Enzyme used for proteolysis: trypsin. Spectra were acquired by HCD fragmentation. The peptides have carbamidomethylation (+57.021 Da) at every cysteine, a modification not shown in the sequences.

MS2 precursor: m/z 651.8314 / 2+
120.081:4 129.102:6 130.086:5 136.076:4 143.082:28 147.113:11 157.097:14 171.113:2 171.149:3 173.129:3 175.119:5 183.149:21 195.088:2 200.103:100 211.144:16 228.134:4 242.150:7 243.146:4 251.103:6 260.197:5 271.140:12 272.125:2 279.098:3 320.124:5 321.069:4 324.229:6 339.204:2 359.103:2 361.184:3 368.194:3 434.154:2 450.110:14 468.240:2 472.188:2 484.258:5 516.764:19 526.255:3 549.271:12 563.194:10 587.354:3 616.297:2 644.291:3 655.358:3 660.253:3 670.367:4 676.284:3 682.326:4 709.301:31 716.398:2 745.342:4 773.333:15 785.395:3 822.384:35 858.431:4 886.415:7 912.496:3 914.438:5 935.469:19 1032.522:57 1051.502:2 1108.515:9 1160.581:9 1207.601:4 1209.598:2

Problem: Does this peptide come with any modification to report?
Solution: Yes (carbamylation on the N-terminus).

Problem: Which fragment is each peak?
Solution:
y1 +K 147.113
y2 +I 260.197
y4 +CE 549.271
y5 +C 709.301
y6 +I 822.384
y7 +L 935.469
y7²⁺ 468.240
y8 +P 1032.522
y8²⁺ 516.764
y10 +GA 1160.581
b1 +(carb)-V 143.082
b2 +G 200.103
b3 +A 271.140
b4 +P 368.194
y1-H2O 129.102
y1-NH3 130.086
a3 243.146
int PL-CO 183.149
int PL 211.144
int CC 321.069
int PLI 324.229
int GAPL 339.204
int ICC 434.154
int CCE 450.110
int PLIC 484.258
int ICCE 563.194
int PLICC 644.291
int PLICCE 773.333

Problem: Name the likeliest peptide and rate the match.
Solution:
1. (carb)-VGAPLICCEIK, 0.99

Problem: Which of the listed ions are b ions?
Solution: b1, b2, b3 and b4.

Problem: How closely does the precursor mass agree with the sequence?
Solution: Since the calculated m/z is 651.8309, the error works out to +0.8 ppm.